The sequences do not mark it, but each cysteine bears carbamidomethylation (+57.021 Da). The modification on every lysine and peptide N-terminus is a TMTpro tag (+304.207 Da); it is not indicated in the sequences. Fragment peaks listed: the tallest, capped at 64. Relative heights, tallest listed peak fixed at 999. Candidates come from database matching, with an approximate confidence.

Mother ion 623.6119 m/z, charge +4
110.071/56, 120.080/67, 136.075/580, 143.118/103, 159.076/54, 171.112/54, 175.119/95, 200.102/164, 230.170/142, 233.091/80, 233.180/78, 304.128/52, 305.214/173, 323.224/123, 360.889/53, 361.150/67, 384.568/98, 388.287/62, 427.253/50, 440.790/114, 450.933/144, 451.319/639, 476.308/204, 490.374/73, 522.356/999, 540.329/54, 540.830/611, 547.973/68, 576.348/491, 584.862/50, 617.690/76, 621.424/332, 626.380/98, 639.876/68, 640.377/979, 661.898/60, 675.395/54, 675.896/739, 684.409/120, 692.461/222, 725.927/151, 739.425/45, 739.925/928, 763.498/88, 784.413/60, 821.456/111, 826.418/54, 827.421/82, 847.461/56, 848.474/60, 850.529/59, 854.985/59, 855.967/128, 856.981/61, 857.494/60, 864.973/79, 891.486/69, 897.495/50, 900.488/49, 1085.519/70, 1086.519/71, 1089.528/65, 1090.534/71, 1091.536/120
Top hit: E(me)KAEAQAQYSAAVAK
ID confidence: 0.90
Precursor mass error: -3.2 ppm
Share of listed intensity explained: 73%
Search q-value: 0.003
From protein: Inter-alpha-trypsin inhibitor heavy chain H4 (ITIH4, Q14624)
Taxon: Homo sapiens
Order taken from the database: E1-K2
Fragment ions:
m/z 136.075: imm. Y
m/z 143.118: internal AV-CO
m/z 159.076: internal SA
m/z 171.112: internal AV
m/z 200.102: internal AQ
m/z 305.214: whole tag
m/z 440.790: b2 2+
m/z 451.319: y1
m/z 476.308: b3 2+
m/z 522.356: y2
m/z 540.830: b4 2+
m/z 576.348: b5 2+
m/z 621.424: y3
m/z 640.377: b6 2+
m/z 675.896: b7 2+
m/z 692.461: y4
m/z 739.925: b8 2+
m/z 763.498: y5
m/z 821.456: b9 2+
m/z 850.529: y6
m/z 855.967: b10-H2O 2+
m/z 864.973: b10 2+
m/z 891.486: b11-H2O 2+
m/z 900.488: b11 2+

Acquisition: The sample comes from Homo sapiens. Protease for the digest: trypsin. Instrument: Orbitrap Exploris 480, HCD.